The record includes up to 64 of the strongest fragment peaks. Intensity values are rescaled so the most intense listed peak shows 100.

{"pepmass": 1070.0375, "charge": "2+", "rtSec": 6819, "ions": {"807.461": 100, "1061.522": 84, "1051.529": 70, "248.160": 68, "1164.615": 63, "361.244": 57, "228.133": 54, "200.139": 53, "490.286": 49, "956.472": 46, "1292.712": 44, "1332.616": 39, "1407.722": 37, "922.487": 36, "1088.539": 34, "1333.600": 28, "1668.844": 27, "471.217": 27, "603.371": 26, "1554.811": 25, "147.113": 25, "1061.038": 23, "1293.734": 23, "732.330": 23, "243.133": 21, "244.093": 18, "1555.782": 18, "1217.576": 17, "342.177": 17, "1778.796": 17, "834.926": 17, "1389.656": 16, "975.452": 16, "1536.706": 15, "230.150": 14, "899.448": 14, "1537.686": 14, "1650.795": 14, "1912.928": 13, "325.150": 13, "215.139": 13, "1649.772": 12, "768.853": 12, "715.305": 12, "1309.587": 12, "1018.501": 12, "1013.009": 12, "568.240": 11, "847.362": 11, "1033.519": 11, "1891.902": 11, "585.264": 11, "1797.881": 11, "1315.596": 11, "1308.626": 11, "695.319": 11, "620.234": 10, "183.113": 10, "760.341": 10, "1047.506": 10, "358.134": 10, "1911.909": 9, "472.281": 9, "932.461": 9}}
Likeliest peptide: NLNENFDKIEDGFLELTK
Probability correct: 0.99
Other candidates: -
PTMs: none; Chemical formula: C95H147N23O33; Calculated monoisotopic mass: 2138.0532 Da; Precursor error: +3.4 ppm; Explained intensity: 88%; Backbone bonds with an ion: 17 of 17; Protein: Uncharacterized protein (BATR1942_03655, A0ABM5LV06); Location: 20-37; Taxon: Bacillus atrophaeus; Measured neutral mass: 2138.060 Da
Ion assignments: 147.113 = y1 | 200.139 = a2 | 215.139 = internal LT | 228.133 = b2 | 230.150 = y2-H2O | 243.133 = internal IE | 244.093 = internal NE | 248.160 = y2 | 325.150 = b3-NH3 | 342.177 = b3 | 358.134 = internal NEN | 361.244 = y3 | 471.217 = b4 | 472.281 = y4-H2O | 490.286 = y4 | 568.240 = b5-NH3 | 585.264 = b5 | 603.371 = y5 | 695.319 = b12 2+ | 715.305 = b6-NH3 | 732.330 = b6 | 760.341 = b13-NH3 2+ | 768.853 = b13 2+ | 807.461 = y7 | 834.926 = y14 2+ | 847.362 = b7 | 899.448 = y15 2+ | 922.487 = y8 | 956.472 = y16 2+ | 975.452 = b8 | 1013.009 = y17 2+ | 1033.519 = y9-H2O | 1051.529 = y9 | 1061.038 = precursor-H2O 2+ | 1061.522 = precursor-NH3 2+ | 1088.539 = b9 | 1164.615 = y10 | 1217.576 = b10 | 1292.712 = y11 | 1315.596 = b11-NH3 | 1332.616 = b11 | 1407.722 = y12 | 1536.706 = b13 | 1554.811 = y13 | 1649.772 = b14 | 1668.844 = y14 | 1778.796 = b15 | 1797.881 = y15 | 1891.902 = b16 | 1911.909 = y16 | 1912.928 = y16 isotope

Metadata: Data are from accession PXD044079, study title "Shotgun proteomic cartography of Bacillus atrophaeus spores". The material is from Bacillus atrophaeus ATCC 9372. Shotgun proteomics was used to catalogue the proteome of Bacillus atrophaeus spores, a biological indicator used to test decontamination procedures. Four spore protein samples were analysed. Experimental condition: strain: ATCC 9372; material: spores; extract: SDS-PAGE single band, trypsin digest. The protease used was trypsin. Data acquired on Q Exactive HF.